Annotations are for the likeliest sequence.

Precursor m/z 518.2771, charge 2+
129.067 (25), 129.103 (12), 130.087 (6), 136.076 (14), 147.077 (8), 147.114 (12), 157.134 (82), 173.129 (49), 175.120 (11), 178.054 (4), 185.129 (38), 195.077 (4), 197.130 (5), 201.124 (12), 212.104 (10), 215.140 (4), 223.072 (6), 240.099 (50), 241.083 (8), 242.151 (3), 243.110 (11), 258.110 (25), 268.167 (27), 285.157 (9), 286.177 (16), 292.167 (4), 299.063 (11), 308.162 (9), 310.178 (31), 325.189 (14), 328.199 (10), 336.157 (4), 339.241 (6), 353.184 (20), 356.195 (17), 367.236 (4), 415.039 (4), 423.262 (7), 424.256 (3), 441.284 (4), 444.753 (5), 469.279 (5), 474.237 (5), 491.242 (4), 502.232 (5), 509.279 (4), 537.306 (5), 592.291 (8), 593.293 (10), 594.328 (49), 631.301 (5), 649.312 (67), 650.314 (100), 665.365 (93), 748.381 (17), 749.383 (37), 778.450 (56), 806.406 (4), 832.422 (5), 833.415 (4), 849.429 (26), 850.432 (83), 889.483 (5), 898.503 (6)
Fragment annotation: 147.114 y1, 310.178 y2, 423.262 y3, 537.306 y4, 594.328 y5, 665.365 y6, 778.450 y7, 258.110 b2, 129.103 y1-H2O, 130.087 y1-NH3, 292.167 y2-H2O, 889.483 y8-NH3, 240.099 b2-H2O, 241.083 b2-NH3, 353.184 b3-H2O, 509.279 precursor-H2O^2, 242.151 int. IAG, 243.110 int. AGN, 285.157 int. GNI, 356.195 int. IAGN, 136.076 imm(Y)
Top hit: EQIAGNIYK, 0.99
Mods: none; Formula: C46H74N12O15; Monoisotopic mass: 1034.5397 Da; Error: -0.0 ppm; Explained intensity: 36%; Source protein: Ribonuclease G (rne, Q1PY04); Position in protein: 42-50; Residues the ladder does not order: E1-Q2

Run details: Origin (species): Candidatus Kuenenia stuttgartensis. Recorded for this sample: run type: fraction series; strain: CSTR1; material: cell extract; extract: size exclusion fraction F3 (0.5 mL); fraction: F3. Cleavage enzyme: trypsin. Fragmentation: HCD; instrument: Orbitrap Fusion.